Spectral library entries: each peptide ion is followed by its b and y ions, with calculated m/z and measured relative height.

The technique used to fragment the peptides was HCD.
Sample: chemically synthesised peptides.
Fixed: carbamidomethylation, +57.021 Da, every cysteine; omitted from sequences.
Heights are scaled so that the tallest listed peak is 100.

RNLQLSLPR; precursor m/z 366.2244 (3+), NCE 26
136.589	2 (y2 2+)
175.119	8 (y1)
192.621	1 (b3 2+)
236.648	1 (y4 2+)
256.651	7 (b4 2+)
271.151	27 (b2)
272.172	42 (y2)
293.190	1 (y5 2+)
313.193	1 (b5 2+)
356.709	2 (b6 2+)
384.235	39 (b3)
385.256	23 (y3)
472.288	100 (y4)
512.294	67 (b4)
585.372	55 (y5)
625.378	10 (b5)
712.410	5 (b6)
713.430	3 (y6)

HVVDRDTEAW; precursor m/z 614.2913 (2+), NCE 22
205.097	17 (y1)
237.135	76 (b2)
276.134	12 (y2)
336.203	8 (b3)
405.177	1 (y3)
412.206	2 (b7 2+)
451.230	4 (b4)
476.728	25 (b8 2+)
506.225	3 (y4)
512.246	93 (b9 2+)
545.762	1 (y9 2+)
722.358	6 (b6)
777.353	5 (y6)
823.406	3 (b7)
892.380	11 (y7)
952.448	12 (b8)
991.448	100 (y8)
1023.485	20 (b9)
1090.516	25 (y9)

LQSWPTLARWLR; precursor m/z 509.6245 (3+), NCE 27
175.119	1 (y1)
242.150	12 (b2)
329.182	2 (b3)
351.214	1 (y5 2+)
407.756	1 (y6 2+)
458.280	1 (y7 2+)
474.282	1 (y3)
506.806	17 (y8 2+)
599.846	10 (y9 2+)
643.362	100 (y10 2+)
707.391	13 (y11 2+)